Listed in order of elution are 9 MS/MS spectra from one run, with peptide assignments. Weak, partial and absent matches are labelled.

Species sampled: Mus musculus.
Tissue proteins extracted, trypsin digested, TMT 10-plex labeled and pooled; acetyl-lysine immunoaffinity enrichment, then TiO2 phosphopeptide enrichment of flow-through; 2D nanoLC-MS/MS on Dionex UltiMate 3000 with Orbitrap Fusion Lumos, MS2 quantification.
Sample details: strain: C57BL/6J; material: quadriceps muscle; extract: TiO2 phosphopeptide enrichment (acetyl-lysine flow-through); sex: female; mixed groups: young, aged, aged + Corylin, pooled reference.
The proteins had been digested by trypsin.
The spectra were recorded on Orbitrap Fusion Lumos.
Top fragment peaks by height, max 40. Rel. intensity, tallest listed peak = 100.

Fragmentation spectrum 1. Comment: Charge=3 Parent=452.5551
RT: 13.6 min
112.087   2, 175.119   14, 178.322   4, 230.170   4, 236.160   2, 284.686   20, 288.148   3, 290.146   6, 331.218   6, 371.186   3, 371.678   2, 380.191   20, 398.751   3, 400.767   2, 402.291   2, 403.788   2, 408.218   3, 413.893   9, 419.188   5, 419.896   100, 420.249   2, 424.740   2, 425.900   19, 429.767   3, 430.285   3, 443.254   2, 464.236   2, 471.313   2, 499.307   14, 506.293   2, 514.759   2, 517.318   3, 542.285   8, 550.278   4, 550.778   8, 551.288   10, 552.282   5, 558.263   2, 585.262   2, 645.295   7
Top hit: (+229.16)-TVS(+79.97)PSREDR
Estimated confidence: 0.95
Competing matches: (+229.16)-TVSPS(+79.97)REDR (0.05)
Fragment ions, taking the likeliest candidate:
112.087   2 <imm(R-NH3)>, 175.119   14 <y1>, 178.322   4 <n/a>, 230.170   4 <whole tag>, 236.160   2 <n/a>, 284.686   20 <n/a>, 288.148   3 <y4++>, 290.146   6 <y2>, 331.218   6 <b1>, 371.186   3 <y6-H2O++>, 371.678   2 <y6-NH3++>, 380.191   20 <y6++>, 398.751   3 <n/a>, 400.767   2 <n/a>, 402.291   2 <a2>, 403.788   2 <n/a>, 408.218   3 <n/a>, 413.893   9 <n/a>, 419.188   5 <y3>, 419.896   100 <prec-H3PO4+++>, 420.249   2 <b6-H3PO4++>, 424.740   2 <n/a>, 425.900   19 <n/a>, 429.767   3 <n/a>, 430.285   3 <b2>, 443.254   2 <n/a>, 464.236   2 <y8-H3PO4++>, 471.313   2 <n/a>, 499.307   14 <b3-H3PO4>, 506.293   2 <n/a>, 514.759   2 <n/a>, 517.318   3 <n/a>, 542.285   8 <b8-H3PO4++>, 550.278   4 <n/a>, 550.778   8 <n/a>, 551.288   10 <n/a>, 552.282   5 <n/a>, 558.263   2 <y4-NH3>, 585.262   2 <int(PSRED)>, 645.295   7 <y5-NH3>

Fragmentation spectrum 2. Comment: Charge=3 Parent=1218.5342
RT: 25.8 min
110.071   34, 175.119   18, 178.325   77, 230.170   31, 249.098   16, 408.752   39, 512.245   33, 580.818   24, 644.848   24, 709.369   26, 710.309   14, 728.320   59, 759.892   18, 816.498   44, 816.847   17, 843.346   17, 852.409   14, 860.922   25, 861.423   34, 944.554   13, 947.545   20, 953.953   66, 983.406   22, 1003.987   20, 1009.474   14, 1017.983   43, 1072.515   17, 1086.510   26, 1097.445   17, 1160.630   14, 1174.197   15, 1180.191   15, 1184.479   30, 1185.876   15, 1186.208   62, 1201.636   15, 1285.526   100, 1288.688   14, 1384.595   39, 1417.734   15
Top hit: (+229.16)-NK(+229.16)DQSEQETSDADQHVTSNAS(+79.97)DSESSYR
Estimated confidence: 0.95
Fragment ions:
110.071   34 <imm(H)>, 175.119   18 <y1>, 178.325   77 <n/a>, 230.170   31 <whole tag>, 249.098   16 <n/a>, 408.752   39 <b3++>, 512.245   33 <y4>, 580.818   24 <b6++>, 644.848   24 <b7++>, 709.369   26 <b8++>, 710.309   14 <y6-H2O>, 728.320   59 <y6>, 759.892   18 <b9++>, 816.498   44 <b3>, 816.847   17 <n/a>, 843.346   17 <y7>, 852.409   14 <b11-NH3++>, 860.922   25 <b11++>, 861.423   34 <b11++ 13C>, 944.554   13 <b4>, 947.545   20 <n/a>, 953.953   66 <b13++>, 983.406   22 <y9-H3PO4>, 1003.987   20 <n/a>, 1009.474   14 <b14-NH3++>, 1017.983   43 <b14++>, 1072.515   17 <n/a>, 1086.510   26 <b15++>, 1097.445   17 <y10-H3PO4>, 1160.630   14 <b6>, 1174.197   15 <n/a>, 1180.191   15 <n/a>, 1184.479   30 <y11-H3PO4>, 1185.876   15 <prec-H3PO4+++>, 1186.208   62 <n/a>, 1201.636   15 <n/a>, 1285.526   100 <y12-H3PO4>, 1288.688   14 <b7>, 1384.595   39 <y13-H3PO4>, 1417.734   15 <b8>

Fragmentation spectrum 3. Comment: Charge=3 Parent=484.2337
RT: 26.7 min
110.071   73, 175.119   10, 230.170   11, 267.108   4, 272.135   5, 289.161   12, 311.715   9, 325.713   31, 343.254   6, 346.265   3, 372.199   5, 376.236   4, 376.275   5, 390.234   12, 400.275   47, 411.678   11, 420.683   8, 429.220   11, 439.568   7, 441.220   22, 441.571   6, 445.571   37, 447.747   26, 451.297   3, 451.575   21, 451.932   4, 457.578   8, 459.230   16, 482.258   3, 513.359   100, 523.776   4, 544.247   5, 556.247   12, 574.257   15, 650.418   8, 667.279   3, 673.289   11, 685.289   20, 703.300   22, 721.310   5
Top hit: (+229.16)-LGIHEDS(+79.97)TNR
Estimated confidence: 0.65
Competing matches: (+229.16)-LGIHEDST(+79.97)NR (0.35)
Fragment ions, taking the likeliest candidate:
110.071   73 <imm(H)>, 175.119   10 <y1>, 230.170   11 <whole tag>, 267.108   4 <int(HE)>, 272.135   5 <y2-NH3>, 289.161   12 <y2>, 311.715   9 <n/a>, 325.713   31 <b4++>, 343.254   6 <b1>, 346.265   3 <n/a>, 372.199   5 <y3-H2O>, 376.236   4 <n/a>, 376.275   5 <n/a>, 390.234   12 <b5++>, 400.275   47 <b2>, 411.678   11 <n/a>, 420.683   8 <y7-H3PO4++>, 429.220   11 <n/a>, 439.568   7 <n/a>, 441.220   22 <n/a>, 441.571   6 <n/a>, 445.571   37 <n/a>, 447.747   26 <b6++>, 451.297   3 <n/a>, 451.575   21 <prec-H3PO4+++>, 451.932   4 <n/a>, 457.578   8 <n/a>, 459.230   16 <y4-H3PO4>, 482.258   3 <b7-H3PO4++>, 513.359   100 <b3>, 523.776   4 <n/a>, 544.247   5 <n/a>, 556.247   12 <n/a>, 574.257   15 <y5-H3PO4>, 650.418   8 <b4>, 667.279   3 <n/a>, 673.289   11 <n/a>, 685.289   20 <n/a>, 703.300   22 <y6-H3PO4>, 721.310   5 <n/a>

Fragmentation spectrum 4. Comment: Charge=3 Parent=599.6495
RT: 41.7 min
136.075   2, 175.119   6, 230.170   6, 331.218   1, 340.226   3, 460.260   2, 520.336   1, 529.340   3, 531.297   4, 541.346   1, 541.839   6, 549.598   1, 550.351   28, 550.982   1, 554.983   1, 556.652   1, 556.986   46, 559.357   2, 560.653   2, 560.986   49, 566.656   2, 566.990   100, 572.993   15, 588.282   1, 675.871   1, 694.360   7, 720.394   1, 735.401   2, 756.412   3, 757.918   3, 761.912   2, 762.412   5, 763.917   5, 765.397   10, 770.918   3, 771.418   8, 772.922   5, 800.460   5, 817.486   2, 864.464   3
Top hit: (+229.16)-TEAYAVSS(+79.97)FK(+229.16)R
Estimated confidence: 0.50
Competing matches: (+229.16)-TEAYAVS(+79.97)SFK(+229.16)R (0.45)
Fragment ions, taking the likeliest candidate:
136.075   2 <imm(Y)>, 175.119   6 <y1>, 230.170   6 <whole tag>, 331.218   1 <b1>, 340.226   3 <y3++>, 460.260   2 <b2>, 520.336   1 <n/a>, 529.340   3 <n/a>, 531.297   4 <b3>, 541.346   1 <n/a>, 541.839   6 <n/a>, 549.598   1 <n/a>, 550.351   28 <n/a>, 550.982   1 <n/a>, 554.983   1 <n/a>, 556.652   1 <n/a>, 556.986   46 <n/a>, 559.357   2 <n/a>, 560.653   2 <n/a>, 560.986   49 <n/a>, 566.656   2 <n/a>, 566.990   100 <prec-H3PO4+++>, 572.993   15 <n/a>, 588.282   1 <n/a>, 675.871   1 <n/a>, 694.360   7 <b4>, 720.394   1 <n/a>, 735.401   2 <n/a>, 756.412   3 <n/a>, 757.918   3 <n/a>, 761.912   2 <n/a>, 762.412   5 <n/a>, 763.917   5 <n/a>, 765.397   10 <b5>, 770.918   3 <n/a>, 771.418   8 <n/a>, 772.922   5 <n/a>, 800.460   5 <n/a>, 817.486   2 <n/a>, 864.464   3 <b6>

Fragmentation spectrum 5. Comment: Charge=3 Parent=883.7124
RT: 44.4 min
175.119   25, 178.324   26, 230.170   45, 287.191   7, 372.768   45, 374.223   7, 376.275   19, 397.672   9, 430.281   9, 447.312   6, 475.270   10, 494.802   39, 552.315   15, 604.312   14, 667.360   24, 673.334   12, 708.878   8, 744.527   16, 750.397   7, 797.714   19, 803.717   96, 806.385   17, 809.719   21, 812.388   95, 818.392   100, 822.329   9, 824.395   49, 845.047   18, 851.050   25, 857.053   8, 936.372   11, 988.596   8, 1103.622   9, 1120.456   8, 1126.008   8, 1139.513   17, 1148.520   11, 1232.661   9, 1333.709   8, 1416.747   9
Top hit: (+229.16)-GSTES(+79.97)C(+45.99)NTT(+79.97)TEDEDLK(+229.16)VR
Estimated confidence: 0.90
Fragment ions:
175.119   25 <y1>, 178.324   26 <n/a>, 230.170   45 <whole tag>, 287.191   7 <b1>, 372.768   45 <y4++>, 374.223   7 <b2>, 376.275   19 <n/a>, 397.672   9 <n/a>, 430.281   9 <y5++>, 447.312   6 <n/a>, 475.270   10 <b3>, 494.802   39 <y6++>, 552.315   15 <y7++>, 604.312   14 <b4>, 667.360   24 <y9++>, 673.334   12 <b5-H3PO4>, 708.878   8 <y10-H3PO4++>, 744.527   16 <y4>, 750.397   7 <n/a>, 797.714   19 <n/a>, 803.717   96 <n/a>, 806.385   17 <n/a>, 809.719   21 <n/a>, 812.388   95 <n/a>, 818.392   100 <n/a>, 822.329   9 <b6-H3PO4>, 824.395   49 <n/a>, 845.047   18 <n/a>, 851.050   25 <prec-H3PO4+++>, 857.053   8 <n/a>, 936.372   11 <b7-H3PO4>, 988.596   8 <y6>, 1103.622   9 <y7>, 1120.456   8 <n/a>, 1126.008   8 <n/a>, 1139.513   17 <n/a>, 1148.520   11 <n/a>, 1232.661   9 <y8>, 1333.709   8 <y9>, 1416.747   9 <y10-H3PO4>

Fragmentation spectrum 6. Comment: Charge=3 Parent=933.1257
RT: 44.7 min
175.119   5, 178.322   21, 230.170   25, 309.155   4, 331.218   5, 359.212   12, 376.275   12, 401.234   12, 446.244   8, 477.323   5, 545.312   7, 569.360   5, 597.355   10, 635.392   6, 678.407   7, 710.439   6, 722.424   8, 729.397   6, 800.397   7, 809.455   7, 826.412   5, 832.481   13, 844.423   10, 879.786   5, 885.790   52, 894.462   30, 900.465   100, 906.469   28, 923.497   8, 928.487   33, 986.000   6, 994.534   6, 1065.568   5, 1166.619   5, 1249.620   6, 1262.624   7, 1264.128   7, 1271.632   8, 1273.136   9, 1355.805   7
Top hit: (+229.16)-ESVTT(+79.97)DAGRYEITAANSSGTTK(+229.16)
Estimated confidence: 0.55
Competing matches: (+229.16)-ESVT(+79.97)TDAGRYEITAANSSGTTK(+229.16) (0.40)
Fragment ions, taking the likeliest candidate:
175.119   5 <n/a>, 178.322   21 <n/a>, 230.170   25 <whole tag>, 309.155   4 <n/a>, 331.218   5 <a1>, 359.212   12 <b1>, 376.275   12 <y1>, 401.234   12 <n/a>, 446.244   8 <b2>, 477.323   5 <y2>, 545.312   7 <b3>, 569.360   5 <n/a>, 597.355   10 <n/a>, 635.392   6 <y4>, 678.407   7 <n/a>, 710.439   6 <n/a>, 722.424   8 <y5>, 729.397   6 <b5-H3PO4>, 800.397   7 <n/a>, 809.455   7 <y6>, 826.412   5 <n/a>, 832.481   13 <n/a>, 844.423   10 <b6-H3PO4>, 879.786   5 <n/a>, 885.790   52 <n/a>, 894.462   30 <n/a>, 900.465   100 <prec-H3PO4+++>, 906.469   28 <y7-NH3>, 923.497   8 <y7>, 928.487   33 <y16++>, 986.000   6 <y17++>, 994.534   6 <y8>, 1065.568   5 <y9>, 1166.619   5 <y10>, 1249.620   6 <n/a>, 1262.624   7 <n/a>, 1264.128   7 <n/a>, 1271.632   8 <n/a>, 1273.136   9 <n/a>, 1355.805   7 <n/a>

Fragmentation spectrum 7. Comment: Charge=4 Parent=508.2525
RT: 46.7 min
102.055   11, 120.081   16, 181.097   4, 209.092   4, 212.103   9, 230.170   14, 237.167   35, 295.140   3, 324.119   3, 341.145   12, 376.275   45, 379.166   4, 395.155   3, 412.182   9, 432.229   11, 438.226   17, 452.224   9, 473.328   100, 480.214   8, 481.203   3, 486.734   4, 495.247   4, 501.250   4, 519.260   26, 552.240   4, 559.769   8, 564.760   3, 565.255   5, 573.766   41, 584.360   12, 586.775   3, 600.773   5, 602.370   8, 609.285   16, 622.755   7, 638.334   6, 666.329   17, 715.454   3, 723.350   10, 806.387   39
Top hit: (+229.16)-SDSFGT(+79.97)PNEAIEPK(+229.16)
Estimated confidence: 0.99
Fragment ions:
102.055   11 <imm(E)>, 120.081   16 <imm(F)>, 181.097   4 <n/a>, 209.092   4 <n/a>, 212.103   9 <int(PN)>, 230.170   14 <whole tag>, 237.167   35 <y2++>, 295.140   3 <n/a>, 324.119   3 <n/a>, 341.145   12 <int(PNE)>, 376.275   45 <y1>, 379.166   4 <n/a>, 395.155   3 <n/a>, 412.182   9 <int(PNEA)>, 432.229   11 <b2>, 438.226   17 <n/a>, 452.224   9 <n/a>, 473.328   100 <y2>, 480.214   8 <n/a>, 481.203   3 <n/a>, 486.734   4 <n/a>, 495.247   4 <n/a>, 501.250   4 <b3-H2O>, 519.260   26 <b3>, 552.240   4 <n/a>, 559.769   8 <n/a>, 564.760   3 <n/a>, 565.255   5 <n/a>, 573.766   41 <n/a>, 584.360   12 <y3-H2O>, 586.775   3 <n/a>, 600.773   5 <n/a>, 602.370   8 <y3>, 609.285   16 <n/a>, 622.755   7 <n/a>, 638.334   6 <a4>, 666.329   17 <b4>, 715.454   3 <y4>, 723.350   10 <b5>, 806.387   39 <b6-H3PO4>

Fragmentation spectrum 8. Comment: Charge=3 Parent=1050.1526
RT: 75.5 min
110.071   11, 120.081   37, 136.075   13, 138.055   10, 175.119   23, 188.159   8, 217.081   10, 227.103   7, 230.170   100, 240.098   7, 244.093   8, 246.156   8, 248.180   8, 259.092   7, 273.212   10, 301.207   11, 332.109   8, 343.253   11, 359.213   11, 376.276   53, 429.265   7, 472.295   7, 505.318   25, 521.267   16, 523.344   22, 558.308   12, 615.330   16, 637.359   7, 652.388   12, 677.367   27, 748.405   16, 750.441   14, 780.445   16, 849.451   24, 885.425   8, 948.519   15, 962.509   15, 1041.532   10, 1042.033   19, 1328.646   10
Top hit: (+229.16)-IM(+15.99)FINNC(+45.99)SLTDDSEYYVTAGDEK(+229.16)
Estimated confidence: 0.90
Fragment ions:
110.071   11 <n/a>, 120.081   37 <imm(F)>, 136.075   13 <imm(Y)>, 138.055   10 <n/a>, 175.119   23 <n/a>, 188.159   8 <n/a>, 217.081   10 <n/a>, 227.103   7 <n/a>, 230.170   100 <whole tag>, 240.098   7 <n/a>, 244.093   8 <int(AGD)>, 246.156   8 <n/a>, 248.180   8 <n/a>, 259.092   7 <n/a>, 273.212   10 <n/a>, 301.207   11 <n/a>, 332.109   8 <int(TDD)>, 343.253   11 <b1>, 359.213   11 <n/a>, 376.276   53 <y1>, 429.265   7 <n/a>, 472.295   7 <n/a>, 505.318   25 <y2>, 521.267   16 <n/a>, 523.344   22 <n/a>, 558.308   12 <n/a>, 615.330   16 <n/a>, 637.359   7 <b3>, 652.388   12 <n/a>, 677.367   27 <y4>, 748.405   16 <y5>, 750.441   14 <b4>, 780.445   16 <n/a>, 849.451   24 <y6>, 885.425   8 <n/a>, 948.519   15 <y7>, 962.509   15 <n/a>, 1041.532   10 <n/a>, 1042.033   19 <n/a>, 1328.646   10 <n/a>

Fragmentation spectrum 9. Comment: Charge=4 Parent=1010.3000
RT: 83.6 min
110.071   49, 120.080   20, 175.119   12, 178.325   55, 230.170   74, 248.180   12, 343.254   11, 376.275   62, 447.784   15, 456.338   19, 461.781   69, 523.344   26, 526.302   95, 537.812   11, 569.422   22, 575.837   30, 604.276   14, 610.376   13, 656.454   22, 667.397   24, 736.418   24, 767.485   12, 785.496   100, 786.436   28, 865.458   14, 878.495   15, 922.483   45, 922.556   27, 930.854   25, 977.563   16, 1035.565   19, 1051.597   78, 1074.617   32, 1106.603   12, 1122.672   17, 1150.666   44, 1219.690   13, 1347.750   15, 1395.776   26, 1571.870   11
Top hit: (+229.16)-LILSEHEVPPFFDLK(+229.16)PVSVDLALGES(+79.97)GSFK(+229.16)
Estimated confidence: 0.99
Fragment ions:
110.071   49 <imm(H)>, 120.080   20 <imm(F)>, 175.119   12 <n/a>, 178.325   55 <n/a>, 230.170   74 <whole tag>, 248.180   12 <n/a>, 343.254   11 <b1>, 376.275   62 <y1>, 447.784   15 <n/a>, 456.338   19 <b2>, 461.781   69 <b6++>, 523.344   26 <y2>, 526.302   95 <b7++>, 537.812   11 <n/a>, 569.422   22 <b3>, 575.837   30 <b8++>, 604.276   14 <int(PPFFD)>, 610.376   13 <y3>, 656.454   22 <b4>, 667.397   24 <y4>, 736.418   24 <y5-H3PO4>, 767.485   12 <b5-H2O>, 785.496   100 <b5>, 786.436   28 <n/a>, 865.458   14 <y6-H3PO4>, 878.495   15 <n/a>, 922.483   45 <y7-H3PO4>, 922.556   27 <b6>, 930.854   25 <n/a>, 977.563   16 <int(PFFDLK(+229.16))>, 1035.565   19 <y8-H3PO4>, 1051.597   78 <b7>, 1074.617   32 <n/a>, 1106.603   12 <y9-H3PO4>, 1122.672   17 <a8>, 1150.666   44 <b8>, 1219.690   13 <y10-H3PO4>, 1347.750   15 <n/a>, 1395.776   26 <y22-H3PO4++>, 1571.870   11 <n/a>